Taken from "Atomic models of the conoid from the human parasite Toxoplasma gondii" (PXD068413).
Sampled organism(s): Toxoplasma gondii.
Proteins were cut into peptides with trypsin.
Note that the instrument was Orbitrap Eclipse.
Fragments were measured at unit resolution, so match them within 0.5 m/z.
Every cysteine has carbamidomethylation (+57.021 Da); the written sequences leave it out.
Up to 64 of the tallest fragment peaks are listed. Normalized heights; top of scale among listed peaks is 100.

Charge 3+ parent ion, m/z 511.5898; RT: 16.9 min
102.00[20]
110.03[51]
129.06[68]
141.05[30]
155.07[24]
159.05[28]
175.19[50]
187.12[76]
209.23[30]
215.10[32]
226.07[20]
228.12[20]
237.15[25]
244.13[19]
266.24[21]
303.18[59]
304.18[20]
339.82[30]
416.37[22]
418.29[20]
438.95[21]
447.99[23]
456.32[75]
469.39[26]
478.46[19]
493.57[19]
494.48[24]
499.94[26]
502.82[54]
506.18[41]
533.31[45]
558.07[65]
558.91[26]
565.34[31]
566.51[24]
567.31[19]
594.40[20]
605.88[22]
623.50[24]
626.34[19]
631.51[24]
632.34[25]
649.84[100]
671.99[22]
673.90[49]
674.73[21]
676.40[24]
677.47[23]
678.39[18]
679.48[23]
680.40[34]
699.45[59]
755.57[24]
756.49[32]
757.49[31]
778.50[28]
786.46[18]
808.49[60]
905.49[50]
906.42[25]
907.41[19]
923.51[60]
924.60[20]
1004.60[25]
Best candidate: GETLQVTKEDQER
Probability correct: 99%
PTMs: none
Monoisotopic mass: 1531.7478 Da
Bond coverage: 6 of 12
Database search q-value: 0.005
Organism: Toxoplasma gondii
Residues whose order the peaks leave open: G1-E2, L4-Q5, T7-K8, E9-E12
Annotated peaks: a2 159.05; y1 175.19; b2 187.12; y8 2+ 502.82; y10 2+ 623.50; y11 2+ 673.90; y5 676.40; y7 905.49; y7 isotope 906.42; y8 1004.60